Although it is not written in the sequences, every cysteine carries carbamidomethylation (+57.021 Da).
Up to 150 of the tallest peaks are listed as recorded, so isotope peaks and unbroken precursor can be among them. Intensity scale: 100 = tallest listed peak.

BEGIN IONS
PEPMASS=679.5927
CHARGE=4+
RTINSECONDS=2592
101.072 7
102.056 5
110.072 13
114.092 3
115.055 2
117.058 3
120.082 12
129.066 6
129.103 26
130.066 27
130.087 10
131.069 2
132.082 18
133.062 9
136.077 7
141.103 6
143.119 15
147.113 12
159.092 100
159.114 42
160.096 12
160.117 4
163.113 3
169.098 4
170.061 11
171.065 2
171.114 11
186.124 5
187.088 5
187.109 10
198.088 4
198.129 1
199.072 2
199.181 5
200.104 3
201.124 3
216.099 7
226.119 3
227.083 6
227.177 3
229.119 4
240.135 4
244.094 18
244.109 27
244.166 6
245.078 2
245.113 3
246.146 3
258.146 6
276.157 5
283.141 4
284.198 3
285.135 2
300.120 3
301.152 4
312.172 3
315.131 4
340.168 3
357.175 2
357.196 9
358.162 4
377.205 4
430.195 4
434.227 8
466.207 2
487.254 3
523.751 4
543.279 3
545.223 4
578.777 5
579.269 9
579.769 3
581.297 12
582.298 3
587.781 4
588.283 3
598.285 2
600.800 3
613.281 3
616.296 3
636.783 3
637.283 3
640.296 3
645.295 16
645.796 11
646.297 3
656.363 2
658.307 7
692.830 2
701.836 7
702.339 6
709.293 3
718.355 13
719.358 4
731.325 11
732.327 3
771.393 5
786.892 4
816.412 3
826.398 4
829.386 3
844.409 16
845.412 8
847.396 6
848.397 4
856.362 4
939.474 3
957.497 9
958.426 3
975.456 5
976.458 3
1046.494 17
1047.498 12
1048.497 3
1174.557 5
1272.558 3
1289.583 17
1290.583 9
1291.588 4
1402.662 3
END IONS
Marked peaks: 159.09: W immonium | 159.11: a2 | 244.11: internal WG | 129.10: y1-H2O | 244.09: internal N(deam)Q | 1046.49: y9 | 1289.58: y11 | 844.41: b8 | 645.30: y11^2 | 143.12: internal GL-CO | 110.07: H immonium | 718.36: y6 | 581.30: y5 | 160.10: W immonium 13C | 120.08: F immonium | 1047.50: y9 13C | 147.11: y1 | 171.11: internal GL | 731.33: b7 | 645.80: y11^2 13C | 130.09: y1-NH3 | 187.11: b2 | 1290.58: y11 13C | 957.50: b9 | 579.27: y10-NH3^2 | 357.20: internal IWG | 845.41: b8 13C | 434.23: y4 | 216.10: internal N(deam)Q-CO | 701.84: y12^2 | 101.07: Q immonium | 702.34: y12^2 13C | 258.15: y2-H2O | 847.40: y7 | 578.78: y10-H2O^2 | 771.39: b14^2 | 1174.56: y10 | 975.46: y8 | 276.16: y2 | 186.12: internal GK | 102.06: E immonium | 199.18: internal LI-CO | 523.75: y9^2 | 719.36: y6 13C | 786.89: y14^2 | 283.14: y7^3 | 1291.59: y11 13C2 | 229.12: internal DL | 169.10: b2-H2O | 848.40: y7 13C | 430.20: internal DGKE | 826.40: b8-H2O | 160.12: a2 13C | 358.16: internal EDL | 315.13: internal N(deam)QA | 301.15: internal DGK | 587.78: y10^2 | 377.21: y3 | 582.30: y5 13C | 600.80: b11^2 | 200.10: internal QA | 245.11: internal WG 13C | 201.12: internal DL-CO | 284.20: internal GLL | 579.77: y10-NH3^2 13C | 1048.50: y9 13C2 | 732.33: b7 13C | 976.46: y8 13C | 816.41: a8 | 616.30: b6 | 958.43: y8-NH3 | 637.28: y11-NH3^2 13C | 829.39: y7-H2O | 227.18: internal LI | 1272.56: y11-NH3 | 487.25: b5 | 636.78: y11-NH3^2 | 588.28: y10^2 13C | 1402.66: y12 | 646.30: y11^2 13C2 | 939.47: b9-H2O | 245.08: internal ED | 692.83: y12-H2O^2 | 598.29: b6-H2O | 466.21: internal AQEH | 285.14: internal HF
Shortlist: {"SVDGKEDLIWGLLN(deam)QAQEHFGTEK": 0.98}
Modifications: deamidation on N14
Molecular formula: C120H183N31O41
Explained intensity: 80%
Backbone bonds with an ion: 20 of 23
Observed mass: 2714.342 Da
Residues whose order the peaks leave open: S1-V2, D3-K5

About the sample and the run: Sample from Equus caballus. Conditions of this sample: material: synovial fluid; extract: native (no depletion). enzyme=trypsin. Note that the instrument was Q Exactive.